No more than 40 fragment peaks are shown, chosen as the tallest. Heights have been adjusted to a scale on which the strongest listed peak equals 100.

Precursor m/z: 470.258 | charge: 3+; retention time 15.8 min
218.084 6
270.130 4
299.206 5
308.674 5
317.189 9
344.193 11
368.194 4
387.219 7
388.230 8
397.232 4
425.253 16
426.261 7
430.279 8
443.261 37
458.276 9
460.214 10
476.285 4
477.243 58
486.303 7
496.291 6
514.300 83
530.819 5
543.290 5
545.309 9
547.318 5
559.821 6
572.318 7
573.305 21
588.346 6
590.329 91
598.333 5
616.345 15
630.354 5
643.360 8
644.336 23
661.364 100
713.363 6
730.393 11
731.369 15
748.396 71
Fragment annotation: b7+ at 661.364, y5+ at 590.329, b6+ at 514.300, b8+ at 748.396, y4+ at 477.243, b5+ at 443.261, b7-NH3+ at 644.336, y5-NH3+ at 573.305, b5-H2O+ at 425.253, b8-NH3+ at 731.369, b8-H2O+ at 730.393, b4+ at 344.193, y4-NH3+ at 460.214, internal IRST at 458.276, b7-H2O+ at 643.360, a6+ at 486.303, y5-H2O+ at 572.318, b6-H2O+ at 496.291, internal AKV at 299.206
First choice: GSAKVAFSAIRSTN - 99%
Calculated mass: 1407.7470 Da
Explained intensity: 81%
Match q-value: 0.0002
From protein: Cerebellin-1 (Cbln1, Q9R171)
Residues: 58-71
Taxon: Mus musculus
Measured neutral mass: 1407.752 Da
Order not shown by the fragments: G1-K4, R11-N14

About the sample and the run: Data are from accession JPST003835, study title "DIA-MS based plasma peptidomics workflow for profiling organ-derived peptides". The sample derives from Mus musculus. Recorded for this sample: material: cerebellum; extract: endogenous peptide extract. There was no protease digestion in this experiment. MS instrument: timsTOF HT.